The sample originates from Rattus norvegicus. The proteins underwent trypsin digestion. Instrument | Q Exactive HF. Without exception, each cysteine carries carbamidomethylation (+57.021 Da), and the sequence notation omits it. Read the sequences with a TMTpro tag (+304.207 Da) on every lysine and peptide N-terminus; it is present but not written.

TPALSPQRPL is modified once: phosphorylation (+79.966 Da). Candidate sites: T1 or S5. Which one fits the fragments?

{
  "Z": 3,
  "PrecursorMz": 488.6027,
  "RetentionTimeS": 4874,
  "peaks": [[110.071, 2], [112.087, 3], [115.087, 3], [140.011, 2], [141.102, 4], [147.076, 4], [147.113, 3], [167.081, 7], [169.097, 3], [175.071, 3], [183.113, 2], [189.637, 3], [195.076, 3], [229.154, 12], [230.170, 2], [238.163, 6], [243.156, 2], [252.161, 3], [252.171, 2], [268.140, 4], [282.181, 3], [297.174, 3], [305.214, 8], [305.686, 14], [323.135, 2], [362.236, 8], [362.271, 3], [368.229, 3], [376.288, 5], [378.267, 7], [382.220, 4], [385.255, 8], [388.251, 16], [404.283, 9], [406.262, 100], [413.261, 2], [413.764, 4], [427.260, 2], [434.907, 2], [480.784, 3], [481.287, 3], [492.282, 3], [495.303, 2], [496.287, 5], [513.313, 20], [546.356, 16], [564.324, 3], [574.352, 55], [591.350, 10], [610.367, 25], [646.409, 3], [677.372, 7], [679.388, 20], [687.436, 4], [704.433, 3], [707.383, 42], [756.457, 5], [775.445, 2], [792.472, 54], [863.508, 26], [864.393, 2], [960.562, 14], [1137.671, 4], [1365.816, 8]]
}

TPALS[Phospho]PQRPL, with S5 as the site. b1+ at 406.262, b3+ at 574.352 and b4+ at 687.436 can be explained by S5 but not by T1.

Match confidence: 0.99
Fragment matches:
- y2+, 229.154
- y3+, 385.255
- y4+, 513.313
- y5+, 610.367
- y5++, 305.686
- b1+, 406.262
- b3+, 574.352
- b4+, 687.436
- y3-NH3+, 368.229
- y4-H2O+, 495.303
- y4-NH3+, 496.287
- y5-NH3++, 297.174
- y6-H3PO4+, 679.388
- y7-H3PO4+, 792.472
- y8-H3PO4+, 863.508
- y9-H3PO4+, 960.562
- y9-H3PO4++, 480.784
- b5-H3PO4+, 756.457
- b8-H3PO4+, 1137.671
- a1+, 378.267
- a3+, 546.356
- internal-PA-CO, 141.102
- internal-PA, 169.097
- internal-PAL, 282.181
- internal-PQR, 382.220
- immonium R-NH3, 112.087
- tag ion, 305.214
- y9-H3PO4++ iso1, 481.287